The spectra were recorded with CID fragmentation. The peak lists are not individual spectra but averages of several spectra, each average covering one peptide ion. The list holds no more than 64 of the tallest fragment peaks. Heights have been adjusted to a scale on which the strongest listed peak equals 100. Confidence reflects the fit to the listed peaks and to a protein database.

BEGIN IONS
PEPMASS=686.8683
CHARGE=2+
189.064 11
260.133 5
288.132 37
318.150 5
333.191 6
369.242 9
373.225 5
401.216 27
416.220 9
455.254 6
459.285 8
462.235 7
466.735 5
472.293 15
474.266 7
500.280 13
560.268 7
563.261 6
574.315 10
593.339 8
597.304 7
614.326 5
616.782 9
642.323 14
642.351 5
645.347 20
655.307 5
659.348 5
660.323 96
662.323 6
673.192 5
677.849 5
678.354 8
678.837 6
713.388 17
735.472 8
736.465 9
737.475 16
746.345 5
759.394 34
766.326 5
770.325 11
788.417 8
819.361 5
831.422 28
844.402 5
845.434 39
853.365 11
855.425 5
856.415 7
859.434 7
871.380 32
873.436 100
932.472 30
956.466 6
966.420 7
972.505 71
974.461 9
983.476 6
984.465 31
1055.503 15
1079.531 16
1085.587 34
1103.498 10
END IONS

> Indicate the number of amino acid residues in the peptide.
12 residues.

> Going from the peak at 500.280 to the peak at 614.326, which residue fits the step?
The residue mass of asparagine (N) is 114.043, which matches the gap of 114.046.

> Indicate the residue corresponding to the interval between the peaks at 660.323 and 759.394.
It works out to 99.071, which fits valine (V) (residue mass 99.068).

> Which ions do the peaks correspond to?
mz,ion
333.191,y2 +WK
462.235,y3 +E
563.261,y4 +T
660.323,y5 +P
759.394,y6 +V
873.436,y7 +N
972.505,y8 +V
1085.587,y9 +L
189.064,b2 +MG
288.132,b3 +V
401.216,b4 +L
500.280,b5 +V
614.326,b6 +N
713.388,b7 +V
642.323,y5-H2O
855.425,y7-H2O
856.415,y7-NH3
597.304,b6-NH3
260.133,a3
373.225,a4
472.293,a5
677.849,parent-H2O^2
678.354,parent-NH3^2
369.242,int. GVLV

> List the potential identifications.
MGVLVNVPTEWK - 0.99

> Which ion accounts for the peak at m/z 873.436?
m/z 873.436: y7, the last 7 residues (NVPTEWK), charge 1+.